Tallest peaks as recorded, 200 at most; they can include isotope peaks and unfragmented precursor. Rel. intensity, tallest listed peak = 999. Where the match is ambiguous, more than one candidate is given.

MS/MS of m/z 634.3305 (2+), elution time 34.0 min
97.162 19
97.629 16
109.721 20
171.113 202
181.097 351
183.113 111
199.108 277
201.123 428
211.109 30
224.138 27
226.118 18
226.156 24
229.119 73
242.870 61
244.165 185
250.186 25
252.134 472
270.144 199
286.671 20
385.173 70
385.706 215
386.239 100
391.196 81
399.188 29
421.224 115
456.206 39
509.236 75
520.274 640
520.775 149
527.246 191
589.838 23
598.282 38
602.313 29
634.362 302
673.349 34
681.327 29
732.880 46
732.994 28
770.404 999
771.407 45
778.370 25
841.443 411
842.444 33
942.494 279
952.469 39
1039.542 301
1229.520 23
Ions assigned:
171.113,int PT-28
181.097,int PT-18
199.108,int PT
201.123,a2
211.109,b2-18
226.156,y2-18
229.119,b2
244.165,y2
252.134,int PTA-18
270.144,int PTA
385.173,int PATD
385.706,y8(2+)
386.239,y4
421.224,y9(2+)
456.206,int PATDA
520.274,y11(2+)
520.775,y11(2+)+i
527.246,int PATDAA
602.313,y6
673.349,y7
770.404,y8
771.407,y8+i
841.443,y9
842.444,y9+i
942.494,y10
1039.542,y11
Proposed peptide: EVPTAPATDAAPK (confidence 0.99)
Modifications: none
Elemental formula: C55H90N14O20
Calculated monoisotopic mass: 1266.6456 Da
Protein: Septin-9 (SEPTIN9, Q9UHD8)
Order not fixed by the main ion series: E1-V2, T8-D9, P12-K13

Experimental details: Sampled organism(s): Homo sapiens. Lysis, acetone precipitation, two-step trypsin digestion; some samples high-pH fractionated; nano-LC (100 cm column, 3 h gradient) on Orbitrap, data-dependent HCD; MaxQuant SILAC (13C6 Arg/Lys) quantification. Experimental condition: strain: HCA2-hTert; material: primary fibroblasts; genotype: ATG7 knockout; treatment: heavy SILAC labeling (13C6 Arg, 13C6 Lys); time: 2 days of labeling; medium: SILAC MEM with 15% dialyzed FBS; setting: confluent quiescent culture. Tandem mass spectra were obtained by HCD.